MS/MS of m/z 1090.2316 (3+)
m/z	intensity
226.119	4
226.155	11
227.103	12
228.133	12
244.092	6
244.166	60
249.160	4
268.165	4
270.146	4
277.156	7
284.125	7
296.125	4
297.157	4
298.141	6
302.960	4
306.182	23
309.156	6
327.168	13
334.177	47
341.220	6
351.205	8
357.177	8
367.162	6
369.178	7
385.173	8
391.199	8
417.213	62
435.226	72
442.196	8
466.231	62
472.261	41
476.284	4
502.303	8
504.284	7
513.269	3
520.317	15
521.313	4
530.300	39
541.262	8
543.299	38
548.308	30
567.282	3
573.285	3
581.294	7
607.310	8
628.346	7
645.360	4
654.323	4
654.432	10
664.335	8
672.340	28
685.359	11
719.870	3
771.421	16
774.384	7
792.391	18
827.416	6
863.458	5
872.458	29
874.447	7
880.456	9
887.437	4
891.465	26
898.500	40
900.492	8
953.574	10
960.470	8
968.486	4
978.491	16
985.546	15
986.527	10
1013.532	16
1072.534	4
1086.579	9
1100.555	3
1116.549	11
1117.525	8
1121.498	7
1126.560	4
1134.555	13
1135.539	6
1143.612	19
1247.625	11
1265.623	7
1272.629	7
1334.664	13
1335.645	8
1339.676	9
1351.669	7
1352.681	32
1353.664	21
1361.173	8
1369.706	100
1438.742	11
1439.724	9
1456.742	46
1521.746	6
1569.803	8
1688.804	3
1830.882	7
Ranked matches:
  (+42.01)-KYTLPPGVDPTQVSSSLSPEGTLTVEAPMPK	high, 95%
Modifications: acetylation on the N-terminus
Error: +4.4 ppm
Share of listed intensity explained: 72%
Bond coverage: 21 of 30
Source protein: Heat shock protein beta-1 (HSPB1, P04792)
Position in protein: 141-171
Peaks accounted for: 226.155 = y2-H2O, 227.103 = PE internal, 228.133 = QV internal, 244.166 = y2, 284.125 = PEG internal, 298.141 = EAP internal, 306.182 = a2, 309.156 = PTQ-H2O internal, 327.168 = PTQ internal, 334.177 = b2, 351.205 = PPGV internal, 369.178 = PGVD internal, 385.173 = PEGT internal, 417.213 = b3-H2O, 435.226 = b3, 442.196 = DPTQ internal, 466.231 = PPGVD internal, 472.261 = y4, 513.269 = PTQVS internal, 520.317 = a4, 530.300 = b4-H2O, 543.299 = y5, 548.308 = b4, 567.282 = PGVDPT internal, 628.346 = b5-NH3, 645.360 = b5, 654.323 = y6-H2O, 672.340 = y6, 685.359 = y13++, 719.870 = b13++, 771.421 = y7, 872.458 = y8, 898.500 = b8, 985.546 = y9, 1013.532 = b9, 1086.579 = y10, 1143.612 = y11, 1272.629 = y12, 1339.676 = b12, 1351.669 = y13-H2O, 1352.681 = y13-NH3, 1361.173 = y27++, 1369.706 = y13, 1438.742 = b13, 1439.724 = y14-NH3, 1456.742 = y14, 1569.803 = y15

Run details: Sample organism: Homo sapiens. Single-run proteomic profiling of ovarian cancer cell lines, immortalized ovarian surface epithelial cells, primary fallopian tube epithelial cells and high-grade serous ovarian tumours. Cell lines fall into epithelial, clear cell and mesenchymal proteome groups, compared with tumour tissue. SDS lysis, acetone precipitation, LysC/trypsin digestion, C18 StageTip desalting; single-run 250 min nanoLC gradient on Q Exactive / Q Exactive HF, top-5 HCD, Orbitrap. The sample: material: cell line; strain: CAOV3. Digested with trypsin. Note that fragmentation was by HCD.